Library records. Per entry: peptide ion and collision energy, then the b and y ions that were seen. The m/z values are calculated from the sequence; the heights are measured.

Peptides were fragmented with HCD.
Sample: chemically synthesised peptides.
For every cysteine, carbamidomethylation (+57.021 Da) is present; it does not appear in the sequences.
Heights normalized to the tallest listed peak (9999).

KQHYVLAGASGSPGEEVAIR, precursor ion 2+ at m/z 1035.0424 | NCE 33
-----
  1812.924=213 "y18"
  1675.865=1618 "y17"
  1512.802=4231 "y16"
  1413.733=7729 "y15"
  1300.649=8817 "y14"
  1229.612=9999 "y13"
  1199.617=962 "b12"
  1172.591=2103 "y12"
  1112.585=209 "b11"
  1101.553=4624 "y11"
  1055.563=716 "b10"
  1014.521=2668 "y10"
  970.995=682 "y19^2"
  968.531=1665 "b9"
  957.500=1008 "y9"
  906.966=4250 "y18^2"
  897.494=969 "b8"
  870.468=3347 "y8"
  840.473=3813 "b7"
  769.436=3259 "b6"
  656.352=4121 "b5"
  587.351=1095 "y5"
  557.283=3061 "b4"
  458.309=1247 "y4"
  394.220=2430 "b3"
  359.240=655 "y3"
  288.203=225 "y2"
  257.161=684 "b2"
  175.119=1518 "y1"
-----

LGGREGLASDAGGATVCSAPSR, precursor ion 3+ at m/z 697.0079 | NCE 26
-----
  1412.713=420 "b16"
  1335.596=88 "y14"
  1313.644=482 "b15"
  1248.564=156 "y13"
  1212.597=1131 "b14"
  1141.560=847 "b13"
  1133.537=460 "y12"
  1084.538=1146 "b12"
  1062.500=2702 "y11"
  1027.517=1463 "b11"
  1005.478=1400 "y10"
  988.466=340 "y21^2"
  959.955=170 "y20^2"
  956.480=1637 "b10"
  948.457=1289 "y9"
  931.445=88 "y19^2"
  914.436=419 "b20^2"
  877.420=5190 "y8"
  865.910=68 "b19^2"
  841.453=497 "b9"
  830.391=144 "b18^2"
  786.875=307 "b17^2"
  776.372=4514 "y7"
  754.421=1080 "b8"
  706.860=303 "b16^2"
  703.820=67 "y15^2"
  683.383=796 "b7"
  677.304=9999 "y6"
  668.302=149 "y14^2"
  657.326=1882 "b15^2"
  606.802=1650 "b14^2"
  571.283=1837 "b13^2"
  570.299=257 "b6"
  567.272=304 "y12^2"
  542.773=850 "b12^2"
  531.753=333 "y11^2"
  517.273=3005 "y5"
  514.262=841 "b11^2"
  513.278=156 "b5"
  503.243=121 "y10^2"
  478.743=2115 "b10^2"
  474.732=291 "y9^2"
  439.213=676 "y8^2"
  430.241=1446 "y4"
  421.230=147 "b9^2"
  388.690=816 "y7^2"
  384.235=87 "b4"
  377.714=161 "b8^2"
  359.204=2844 "y3"
  339.155=1162 "y6^2"
  262.151=121 "y2"
  259.140=55 "y5^2"
  175.119=192 "y1"
  171.113=121 "b2"
-----

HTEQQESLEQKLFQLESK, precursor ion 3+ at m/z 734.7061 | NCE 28
-----
  1449.795=430 "y12"
  1362.763=169 "y11"
  1338.628=426 "b11"
  1249.679=1609 "y10"
  1210.533=2900 "b10"
  1120.636=1996 "y9"
  1082.475=4243 "b9"
  1033.026=5883 "y17^2"
  1028.503=662 "b17^2"
  992.578=3325 "y8"
  984.987=2329 "b16^2"
  982.502=6039 "y16^2"
  953.432=3542 "b8"
  920.465=1110 "b15^2"
  917.981=1359 "y15^2"
  864.483=8007 "y7"
  863.923=1445 "b14^2"
  853.952=896 "y14^2"
  840.348=2961 "b7"
  799.894=1124 "b13^2"
  789.922=608 "y13^2"
  753.316=3506 "b6"
  751.398=7778 "y6"
  726.360=4392 "b12^2"
  725.401=2734 "y12^2"
  681.885=641 "y11^2"
  669.818=496 "b11^2"
  624.274=2077 "b5"
  604.330=2024 "y5"
  560.822=1828 "y9^2"
  541.741=465 "b9^2"
  496.792=1579 "y8^2"
  496.215=1157 "b4"
  477.220=193 "b8^2"
  476.271=2350 "y4"
  420.678=1254 "b7^2"
  377.162=824 "b6^2"
  368.156=1063 "b3"
  363.187=2226 "y3"
  312.640=575 "b5^2"
  239.114=6059 "b2"
  234.145=9999 "y2"
  147.113=2165 "y1"
-----

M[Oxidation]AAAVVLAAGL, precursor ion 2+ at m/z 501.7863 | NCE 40
-----
  672.375=1616 "b7"
  559.291=5029 "b6"
  460.222=4177 "b5"
  361.154=3022 "b4"
  290.117=2087 "b3"
  219.080=3086 "b2"
  189.123=4419 "y2"
  132.102=9999 "y1"
-----

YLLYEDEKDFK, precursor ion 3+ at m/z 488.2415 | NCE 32
-----
  1186.563=300 "y9"
  1073.479=5419 "y8"
  910.415=7861 "y7"
  781.373=4384 "y6"
  666.346=1971 "y5"
  650.327=873 "y10^2"
  593.785=4655 "y9^2"
  585.272=206 "b9^2"
  537.243=5444 "y8^2"
  455.711=730 "y7^2"
  409.208=1525 "y3"
  391.190=488 "y6^2"
  390.239=613 "b3"
  333.676=345 "y5^2"
  294.181=9999 "y2"
  277.155=7441 "b2"
  269.155=83 "y4^2"
  147.113=2344 "y1"
-----

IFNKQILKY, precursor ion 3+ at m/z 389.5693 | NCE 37
-----
  906.541=231 "y7"
  792.498=583 "y6"
  744.440=445 "b6"
  664.403=386 "y5"
  631.356=1847 "b5"
  536.344=691 "y4"
  527.308=83 "y8^2"
  503.298=1011 "b4"
  493.313=704 "b8^2"
  453.774=250 "y7^2"
  423.260=1618 "y3"
  396.753=396 "y6^2"
  375.203=381 "b3"
  316.182=53 "b5^2"
  310.176=9999 "y2"
  261.160=846 "b2"
  182.081=5278 "y1"
-----

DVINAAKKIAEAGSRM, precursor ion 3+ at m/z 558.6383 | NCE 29
-----
  1090.604=98 "y10"
  962.509=482 "y9"
  953.578=137 "b9"
  840.494=610 "b8"
  834.414=892 "y8"
  730.406=8100 "y14^2"
  721.330=3320 "y7"
  673.864=9999 "y13^2"
  650.293=2734 "y6"
  616.843=3503 "y12^2"
  612.851=221 "b12^2"
  584.304=193 "b6"
  581.324=2275 "y11^2"
  577.332=456 "b11^2"
  545.805=950 "y10^2"
  521.250=2756 "y5"
  513.267=384 "b5"
  512.811=742 "b10^2"
  481.758=622 "y9^2"
  477.293=924 "b9^2"
  450.213=2021 "y4"
  442.230=443 "b4"
  420.751=75 "b8^2"
  417.711=267 "y8^2"
  393.191=229 "y3"
  361.169=163 "y7^2"
  328.187=1208 "b3"
  325.650=56 "y6^2"
  306.159=49 "y2"
  261.129=80 "y5^2"
  215.103=4687 "b2"
  150.058=383 "y1"
-----

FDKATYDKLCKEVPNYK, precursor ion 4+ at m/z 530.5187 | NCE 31
-----
  1037.508=415 "y8"
  877.478=395 "y7"
  864.935=760 "y14^2"
  848.424=435 "b14^2"
  841.373=312 "b7"
  829.416=424 "y13^2"
  778.893=541 "y12^2"
  750.364=760 "b12^2"
  749.383=832 "y6"
  697.361=923 "y11^2"
  685.842=426 "b11^2"
  658.000=408 "y16^3"
  639.847=444 "y10^2"
  620.340=2124 "y5"
  619.657=413 "y15^3"
  575.800=547 "y9^2"
  563.282=817 "b5"
  541.779=216 "b9^2"
  533.601=374 "b13^3"
  521.272=9999 "y4"
  519.258=1080 "y8^2"
  500.578=355 "b12^3"
  485.237=315 "b8^2"
  462.235=1136 "b4"
  457.564=202 "b11^3"
  439.243=209 "y7^2"
  424.219=1473 "y3"
  391.198=213 "b3"
  310.674=232 "y5^2"
  310.176=3269 "y2"
  293.164=637 "y7^3"
  282.145=183 "b5^2"
  263.103=1056 "b2"
  261.140=2433 "y4^2"
  147.113=4848 "y1"
-----

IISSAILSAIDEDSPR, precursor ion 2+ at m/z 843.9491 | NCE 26
-----
  1460.723=2793 "y14"
  1373.691=1132 "y13"
  1286.659=2602 "y12"
  1215.622=4316 "y11"
  1102.537=9574 "y10"
  989.453=9999 "y9"
  902.421=3593 "y8"
  831.384=3203 "y7"
  787.407=1853 "y15^2"
  730.865=1691 "y14^2"
  718.300=1841 "y6"
  698.445=525 "b7"
  603.273=1167 "y5"
  585.361=3303 "b6"
  472.277=3584 "b5"
  314.207=1140 "b3"
  272.172=504 "y2"
  227.175=2727 "b2"
  175.119=337 "y1"
-----